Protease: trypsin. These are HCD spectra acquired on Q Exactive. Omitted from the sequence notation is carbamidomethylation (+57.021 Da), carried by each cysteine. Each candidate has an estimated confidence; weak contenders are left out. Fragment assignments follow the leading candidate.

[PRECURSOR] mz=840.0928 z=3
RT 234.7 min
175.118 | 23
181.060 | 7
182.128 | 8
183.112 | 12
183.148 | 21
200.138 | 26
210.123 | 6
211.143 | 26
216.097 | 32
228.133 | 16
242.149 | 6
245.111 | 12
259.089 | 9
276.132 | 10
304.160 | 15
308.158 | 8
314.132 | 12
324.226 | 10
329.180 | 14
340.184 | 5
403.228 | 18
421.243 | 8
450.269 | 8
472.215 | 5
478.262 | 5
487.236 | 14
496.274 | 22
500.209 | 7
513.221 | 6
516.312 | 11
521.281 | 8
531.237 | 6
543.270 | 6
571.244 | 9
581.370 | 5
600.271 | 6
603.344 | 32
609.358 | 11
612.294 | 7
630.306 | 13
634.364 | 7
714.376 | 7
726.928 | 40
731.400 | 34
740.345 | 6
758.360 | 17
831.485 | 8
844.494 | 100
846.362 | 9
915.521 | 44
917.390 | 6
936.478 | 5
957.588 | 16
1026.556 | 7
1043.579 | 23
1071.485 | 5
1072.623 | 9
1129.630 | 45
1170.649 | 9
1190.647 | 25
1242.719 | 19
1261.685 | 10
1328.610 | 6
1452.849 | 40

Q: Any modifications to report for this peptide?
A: No, none to report.

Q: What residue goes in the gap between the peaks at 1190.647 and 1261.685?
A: Measured gap 71.038 versus residue mass 71.037: a match to alanine (A).

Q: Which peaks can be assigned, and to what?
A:
- 175.118: y1
- 200.138: internal VQ-CO
- 216.097: b2
- 228.133: internal VQ
- 242.149: internal QL
- 276.132: internal FQ
- 304.160: y2
- 314.132: internal PTD
- 329.180: b3
- 403.228: y3
- 500.209: internal PTDW
- 516.312: y4
- 531.237: b5
- 571.244: internal PTDWA
- 603.344: y5
- 612.294: b6-H2O
- 630.306: b6
- 714.376: y6-NH3
- 731.400: y6
- 758.360: b7
- 915.521: y8
- 1026.556: y9-NH3
- 1043.579: y9
- 1071.485: b10
- 1190.647: y10
- 1261.685: y11
- 1328.610: b12

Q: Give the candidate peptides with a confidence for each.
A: SQLSDVQPTDWAFQALQSLVER
Chance of being right: 99%

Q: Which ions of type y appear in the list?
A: y1, y2, y3, y4, y5, y6, y8, y9, y10 and y11.

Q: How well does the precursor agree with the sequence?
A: Against the calculated m/z of 840.0906, the error is +2.6 ppm.

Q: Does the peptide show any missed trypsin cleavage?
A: Zero missed sites.

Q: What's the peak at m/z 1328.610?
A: The ion at m/z 1328.610 is b12, corresponding to the first 12 residues (SQLSDVQPTDWA), charge 1+.